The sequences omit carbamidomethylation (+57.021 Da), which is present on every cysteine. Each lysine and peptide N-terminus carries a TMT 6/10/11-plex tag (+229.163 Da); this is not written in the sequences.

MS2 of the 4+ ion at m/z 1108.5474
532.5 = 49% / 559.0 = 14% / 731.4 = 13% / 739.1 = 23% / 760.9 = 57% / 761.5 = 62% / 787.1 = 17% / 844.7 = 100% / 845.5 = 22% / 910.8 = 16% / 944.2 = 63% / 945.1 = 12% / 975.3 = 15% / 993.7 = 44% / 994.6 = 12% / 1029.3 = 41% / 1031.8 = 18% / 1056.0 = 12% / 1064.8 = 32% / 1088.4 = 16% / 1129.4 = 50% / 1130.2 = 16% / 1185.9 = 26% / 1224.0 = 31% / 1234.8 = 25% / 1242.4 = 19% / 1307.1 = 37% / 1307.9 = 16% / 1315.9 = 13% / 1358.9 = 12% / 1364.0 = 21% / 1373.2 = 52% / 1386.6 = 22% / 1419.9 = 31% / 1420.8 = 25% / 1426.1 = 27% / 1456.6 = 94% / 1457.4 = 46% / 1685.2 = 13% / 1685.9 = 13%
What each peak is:
mz,ion
844.7,b_13++
1456.6,b_25++
944.2,b_15++
760.9,y_12++
1373.2,y_24++
1129.4,b_19++
532.5,y_7++
993.7,b_16++
1029.3,b_17++
1307.1,b_22++
1064.8,b_18++
1419.9,y_11
1224.0,y_21++
1185.9,b_20++
1420.8,y_11 iso1
1364.0,y_24-H2O++
1242.4,b_21++
1031.8,y_17++
787.1,b_12++
910.8,y_15++
1088.4,y_18++
975.3,y_16++
559.0,b_8++
1685.2,b_30++
731.4,b_5
Potential peptides:
#1 EEGGENRDQAQEDAQVAAEILEIADTPSGDKTSLETR, 0.90
Modifications: only the fixed ones
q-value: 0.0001
Precursor neutral mass: 4430.160 Da
Order taken from the database: E1-E5, N6-D8, Q9-E12, A14-Q15, I23-D25, P27-D30, K31-R37

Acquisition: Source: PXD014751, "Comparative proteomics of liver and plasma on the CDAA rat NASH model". Species of origin: Rattus norvegicus. Conditions of this sample: strain: Han Wistar (RjHan:WI); time: 12 weeks on diet; diet: CDAA and CSAA animals mixed in one TMT plex. The sample was digested using trypsin. These are CID spectra acquired on Orbitrap Fusion Lumos. Fragment tolerance: 0.5 m/z.